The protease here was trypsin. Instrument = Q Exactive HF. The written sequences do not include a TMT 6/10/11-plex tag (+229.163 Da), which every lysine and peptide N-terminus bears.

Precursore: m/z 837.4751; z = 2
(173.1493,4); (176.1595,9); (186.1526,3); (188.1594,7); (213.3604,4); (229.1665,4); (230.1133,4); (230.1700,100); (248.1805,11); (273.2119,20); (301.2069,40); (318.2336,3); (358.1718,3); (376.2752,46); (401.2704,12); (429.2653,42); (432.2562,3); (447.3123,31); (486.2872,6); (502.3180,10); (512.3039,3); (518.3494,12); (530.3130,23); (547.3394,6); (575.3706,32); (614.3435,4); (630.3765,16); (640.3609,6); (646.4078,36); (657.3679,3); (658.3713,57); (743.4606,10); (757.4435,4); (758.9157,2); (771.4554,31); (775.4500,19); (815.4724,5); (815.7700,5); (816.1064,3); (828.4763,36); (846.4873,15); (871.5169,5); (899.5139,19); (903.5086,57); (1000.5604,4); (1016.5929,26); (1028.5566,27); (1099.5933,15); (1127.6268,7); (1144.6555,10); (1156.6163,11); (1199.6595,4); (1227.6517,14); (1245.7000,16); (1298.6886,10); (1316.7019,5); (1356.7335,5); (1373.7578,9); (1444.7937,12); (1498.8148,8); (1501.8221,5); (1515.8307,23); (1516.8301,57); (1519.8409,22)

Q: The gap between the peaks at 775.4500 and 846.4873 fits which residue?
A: The interval measures 71.0373 and matches alanine (A), residue mass 71.0371.

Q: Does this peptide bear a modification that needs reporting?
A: None to report.

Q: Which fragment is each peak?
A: 230.1133 -> QT internal, 230.1700 -> intact tag, 273.2119 -> a1, 301.2069 -> b1, 358.1718 -> QTQ internal, 376.2752 -> y1, 401.2704 -> a2, 429.2653 -> b2, 447.3123 -> y2, 502.3180 -> a3, 512.3039 -> b3-H2O, 518.3494 -> y3, 530.3130 -> b3, 575.3706 -> y4, 614.3435 -> y11-H2O^2, 630.3765 -> a4, 640.3609 -> b4-H2O, 646.4078 -> y5, 658.3713 -> b4, 743.4606 -> a5, 757.4435 -> y6-H2O, 771.4554 -> b5, 775.4500 -> y6, 828.4763 -> b6, 846.4873 -> y7, 871.5169 -> a7, 899.5139 -> b7, 903.5086 -> y8, 1000.5604 -> a8, 1016.5929 -> y9, 1028.5566 -> b8, 1099.5933 -> b9, 1127.6268 -> y10-NH3, 1144.6555 -> y10, 1156.6163 -> b10, 1199.6595 -> a11, 1227.6517 -> b11, 1245.7000 -> y11, 1298.6886 -> b12, 1356.7335 -> y12-NH3, 1373.7578 -> y12

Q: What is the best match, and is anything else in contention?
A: AQTQLGAEAGAAK
Confidence in the match: 99%
Next best: none in contention

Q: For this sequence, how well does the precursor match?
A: theoretical_mz=837.4830; error=-9.4 ppm.

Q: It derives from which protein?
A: Immunoglobulin-like and fibronectin type III domain-containing protein 1 (A0A3Q2HDI2), residues 1753 to 1765 (other genes whose proteins hold it: 1).